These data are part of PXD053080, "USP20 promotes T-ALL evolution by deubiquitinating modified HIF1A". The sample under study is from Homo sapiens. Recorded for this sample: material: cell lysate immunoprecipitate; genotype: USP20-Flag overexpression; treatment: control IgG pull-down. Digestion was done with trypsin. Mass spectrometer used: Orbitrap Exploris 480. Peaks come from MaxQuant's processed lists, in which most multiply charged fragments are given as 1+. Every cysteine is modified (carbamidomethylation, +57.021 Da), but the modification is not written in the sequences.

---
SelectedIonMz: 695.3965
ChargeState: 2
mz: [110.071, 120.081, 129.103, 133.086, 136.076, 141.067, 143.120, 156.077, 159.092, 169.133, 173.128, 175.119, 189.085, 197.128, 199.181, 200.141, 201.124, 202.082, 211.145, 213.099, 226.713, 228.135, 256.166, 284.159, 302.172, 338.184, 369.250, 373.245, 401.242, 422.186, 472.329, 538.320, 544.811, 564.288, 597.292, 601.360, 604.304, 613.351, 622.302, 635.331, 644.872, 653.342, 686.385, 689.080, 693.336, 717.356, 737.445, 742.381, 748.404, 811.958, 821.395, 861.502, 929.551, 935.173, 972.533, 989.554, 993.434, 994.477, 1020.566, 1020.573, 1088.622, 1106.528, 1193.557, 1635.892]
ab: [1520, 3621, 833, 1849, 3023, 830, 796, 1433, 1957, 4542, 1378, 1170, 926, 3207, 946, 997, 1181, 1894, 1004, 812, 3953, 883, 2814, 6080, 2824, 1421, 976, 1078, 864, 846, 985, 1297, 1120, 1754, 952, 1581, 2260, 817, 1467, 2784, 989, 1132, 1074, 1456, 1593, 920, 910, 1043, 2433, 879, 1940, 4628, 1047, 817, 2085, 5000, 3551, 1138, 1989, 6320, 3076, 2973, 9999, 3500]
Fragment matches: 156.077: y1, 213.099: y2, 564.288: y5, 635.331: y6, 748.404: y7, 861.502: y8, 989.554: y9, 1088.622: y10, 544.811: y10++, 601.360: y11++, 644.872: y12++, 189.085: b2, 302.172: b3, 401.242: b4, 972.533: y9-NH3, 284.159: b3-H2O, 737.445: b7-H2O, 373.245: a4, 686.385: parent-H2O++, 110.071: immonium H
ID: TSLVQLLAHLTGH, 99%
Molecular formula: C62H104N18O18 | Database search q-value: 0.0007 | Organism: Homo sapiens | Observed mass: 1388.778 Da | Specificity: one end was not made by the enzyme